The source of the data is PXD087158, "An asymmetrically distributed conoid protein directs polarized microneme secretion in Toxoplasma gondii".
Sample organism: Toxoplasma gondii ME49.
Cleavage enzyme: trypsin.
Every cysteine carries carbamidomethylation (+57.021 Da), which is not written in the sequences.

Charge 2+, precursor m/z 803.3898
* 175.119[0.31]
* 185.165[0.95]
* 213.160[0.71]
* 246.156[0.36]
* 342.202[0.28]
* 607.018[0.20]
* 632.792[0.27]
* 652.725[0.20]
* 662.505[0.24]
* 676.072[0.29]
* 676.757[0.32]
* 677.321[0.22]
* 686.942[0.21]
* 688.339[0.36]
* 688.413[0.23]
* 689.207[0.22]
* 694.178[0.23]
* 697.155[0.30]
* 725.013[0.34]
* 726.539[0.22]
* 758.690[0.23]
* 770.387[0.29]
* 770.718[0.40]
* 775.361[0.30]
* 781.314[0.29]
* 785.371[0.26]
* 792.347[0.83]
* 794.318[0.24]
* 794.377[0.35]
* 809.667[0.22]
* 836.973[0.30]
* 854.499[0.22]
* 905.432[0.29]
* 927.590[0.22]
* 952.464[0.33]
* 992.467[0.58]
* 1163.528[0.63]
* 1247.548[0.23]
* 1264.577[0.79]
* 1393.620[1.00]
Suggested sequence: IVETGNSLDQSTDAR
Confidence in the match: 0.99
Backbone bonds with an ion: 9 of 14 | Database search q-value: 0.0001 | Stretches of unproven order: I1-V2, G5-N6, Q10-D13
Labelled peaks: 175.119 y1 | 185.165 a2 | 213.160 b2 | 246.156 y2 | 342.202 b3 | 632.792 y12²⁺ | 677.321 y6 | 792.347 y7 | 794.377 parent-H2O²⁺ | 905.432 y8 | 992.467 y9 | 1163.528 y11 | 1247.548 y12-NH3 | 1264.577 y12 | 1393.620 y13